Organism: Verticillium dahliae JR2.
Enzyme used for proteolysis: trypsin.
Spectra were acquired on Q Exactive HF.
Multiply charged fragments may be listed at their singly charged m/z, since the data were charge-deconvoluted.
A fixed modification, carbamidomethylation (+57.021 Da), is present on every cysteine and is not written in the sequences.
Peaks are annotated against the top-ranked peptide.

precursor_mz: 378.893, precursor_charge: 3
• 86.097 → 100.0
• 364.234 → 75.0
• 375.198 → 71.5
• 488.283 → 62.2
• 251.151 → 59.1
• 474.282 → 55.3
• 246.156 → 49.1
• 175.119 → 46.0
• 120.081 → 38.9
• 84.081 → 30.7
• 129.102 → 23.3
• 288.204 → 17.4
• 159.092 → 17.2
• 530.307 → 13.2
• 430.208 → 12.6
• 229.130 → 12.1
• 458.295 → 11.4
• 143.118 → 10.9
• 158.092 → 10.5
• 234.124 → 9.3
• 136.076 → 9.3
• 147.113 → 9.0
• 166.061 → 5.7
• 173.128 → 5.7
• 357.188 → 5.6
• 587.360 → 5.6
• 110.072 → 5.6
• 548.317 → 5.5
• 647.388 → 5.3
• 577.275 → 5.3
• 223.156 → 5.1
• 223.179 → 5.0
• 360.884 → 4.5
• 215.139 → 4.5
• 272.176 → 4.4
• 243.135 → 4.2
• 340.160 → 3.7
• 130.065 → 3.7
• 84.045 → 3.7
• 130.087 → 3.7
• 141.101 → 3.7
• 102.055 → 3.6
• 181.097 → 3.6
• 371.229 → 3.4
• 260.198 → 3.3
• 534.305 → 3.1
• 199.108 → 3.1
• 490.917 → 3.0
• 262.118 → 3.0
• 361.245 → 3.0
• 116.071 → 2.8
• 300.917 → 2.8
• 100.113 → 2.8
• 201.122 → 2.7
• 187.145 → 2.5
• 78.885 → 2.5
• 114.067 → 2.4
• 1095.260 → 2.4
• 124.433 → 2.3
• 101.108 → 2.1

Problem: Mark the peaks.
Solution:
175.119  y1 +R
246.156  y2 +A
375.198  y3 +E
488.283  y4 +L
251.151  b2 +IH
364.234  b3 +I
548.317  b5 +PS
647.388  b6 +V
158.092  y1-NH3
229.130  y2-NH3
357.188  y3-H2O
530.307  b5-H2O
223.156  a2
215.139  int(LE-CO)
243.135  int(LE)
84.045  immonium E-H2O
86.097  immonium L/I
102.055  immonium E
110.072  immonium H

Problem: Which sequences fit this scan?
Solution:
1. IHIPSVLEAR, firm, 99%